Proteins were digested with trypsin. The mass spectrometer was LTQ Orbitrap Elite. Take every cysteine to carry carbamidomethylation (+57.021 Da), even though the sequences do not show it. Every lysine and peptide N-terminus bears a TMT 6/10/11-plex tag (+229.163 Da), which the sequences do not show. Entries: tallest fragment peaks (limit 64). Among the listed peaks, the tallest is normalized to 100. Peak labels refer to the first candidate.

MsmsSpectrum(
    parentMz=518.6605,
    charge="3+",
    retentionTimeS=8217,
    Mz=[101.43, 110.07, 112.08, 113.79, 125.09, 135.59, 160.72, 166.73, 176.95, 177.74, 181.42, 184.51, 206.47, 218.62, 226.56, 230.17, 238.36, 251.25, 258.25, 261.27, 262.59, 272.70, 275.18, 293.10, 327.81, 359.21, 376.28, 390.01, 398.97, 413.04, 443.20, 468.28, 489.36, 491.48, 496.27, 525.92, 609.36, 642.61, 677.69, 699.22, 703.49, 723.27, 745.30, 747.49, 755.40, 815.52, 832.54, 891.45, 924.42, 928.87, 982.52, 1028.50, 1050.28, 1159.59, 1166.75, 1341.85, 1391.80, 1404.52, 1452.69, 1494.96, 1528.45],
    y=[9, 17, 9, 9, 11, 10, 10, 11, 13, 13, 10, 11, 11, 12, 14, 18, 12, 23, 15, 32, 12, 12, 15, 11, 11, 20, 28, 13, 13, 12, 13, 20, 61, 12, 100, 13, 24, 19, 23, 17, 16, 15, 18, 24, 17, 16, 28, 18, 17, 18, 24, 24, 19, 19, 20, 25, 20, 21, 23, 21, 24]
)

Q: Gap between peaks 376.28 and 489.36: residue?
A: The residue matching the gap of 113.08 is leucine or isoleucine (L/I), residue mass 113.08.

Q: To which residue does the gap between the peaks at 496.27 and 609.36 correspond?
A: Observed 113.09, residue mass 113.08, matched to leucine or isoleucine (L/I).

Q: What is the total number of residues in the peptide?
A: The peptide is 9 residues long.

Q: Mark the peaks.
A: y1 +K at 376.28 | y2 +L at 489.36 | y4 +TL at 703.49 | y5 +E at 832.54 | b1 +E at 359.21 | b2 +H at 496.27 | b3 +L at 609.36 | a2 at 468.28 | immonium H at 110.07 | cleaved tag at 230.17

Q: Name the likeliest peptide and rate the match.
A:
#1 EHLIETLLK: 99%